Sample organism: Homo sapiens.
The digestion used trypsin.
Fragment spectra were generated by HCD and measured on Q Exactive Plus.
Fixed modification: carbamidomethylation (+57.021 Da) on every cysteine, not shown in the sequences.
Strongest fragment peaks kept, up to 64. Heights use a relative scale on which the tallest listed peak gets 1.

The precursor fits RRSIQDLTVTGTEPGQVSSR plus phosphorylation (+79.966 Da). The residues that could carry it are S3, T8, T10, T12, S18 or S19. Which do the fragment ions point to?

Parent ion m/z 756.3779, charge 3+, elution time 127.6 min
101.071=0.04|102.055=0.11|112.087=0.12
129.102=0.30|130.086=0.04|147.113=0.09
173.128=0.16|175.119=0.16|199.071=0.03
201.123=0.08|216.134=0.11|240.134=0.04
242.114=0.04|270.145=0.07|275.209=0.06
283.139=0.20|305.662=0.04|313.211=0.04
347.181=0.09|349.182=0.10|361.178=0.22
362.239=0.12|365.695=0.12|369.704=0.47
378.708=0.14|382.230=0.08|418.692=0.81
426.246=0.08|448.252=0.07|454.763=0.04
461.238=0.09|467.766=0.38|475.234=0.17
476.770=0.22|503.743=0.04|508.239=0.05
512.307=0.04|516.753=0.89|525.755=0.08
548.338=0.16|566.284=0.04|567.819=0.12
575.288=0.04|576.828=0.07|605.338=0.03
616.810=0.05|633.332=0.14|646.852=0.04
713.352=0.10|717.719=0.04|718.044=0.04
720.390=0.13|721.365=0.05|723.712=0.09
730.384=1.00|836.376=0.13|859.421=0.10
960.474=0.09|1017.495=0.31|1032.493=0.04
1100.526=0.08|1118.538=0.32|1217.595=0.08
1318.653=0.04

With the modification on S3 there is a fit to b5^2 at 361.178, b6^2 at 418.692 and b7^2 at 475.234; with it on T8 there is not. When tested against b5^2 at 361.178, b6^2 at 418.692 and y11 at 1118.538, the placement at S3 holds and the placement at T10 does not. Localization to S3 is in line with b6^2 at 418.692, y10 at 1017.495 and y11 at 1118.538; localization to T12 is not. So it is S3: RRS[+79.9663]IQDLTVTGTEPGQVSSR.

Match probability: 99%
Fragment matches: {"y1": 175.119, "y3": 349.182, "y4": 448.252, "y6": 633.332, "y7": 730.384, "y7^2": 365.695, "y8": 859.421, "y9": 960.474, "y10": 1017.495, "y11": 1118.538, "y12": 1217.595, "y13": 1318.653, "b2": 313.211, "b5^2": 361.178, "b6": 836.376, "b6^2": 418.692, "b7^2": 475.234, "b8^2": 525.755, "b9^2": 575.288, "y7-17": 713.352, "y11-18": 1100.526, "b3-98": 382.230, "b6-98^2": 369.704, "b7-98^2": 426.246, "b8-18": 1032.493, "b8-98^2": 476.770, "b8-18^2": 516.753, "b9-18^2": 566.284, "b10-98^2": 576.828, "b10-18^2": 616.810, "b11-98^2": 605.338, "b13-98^2": 720.390, "prec-98^3": 723.712, "int. TV-28": 173.128, "int. TV": 201.123, "int. PGQ": 283.139, "imm Q": 101.071, "imm E": 102.055, "imm R-17": 112.087}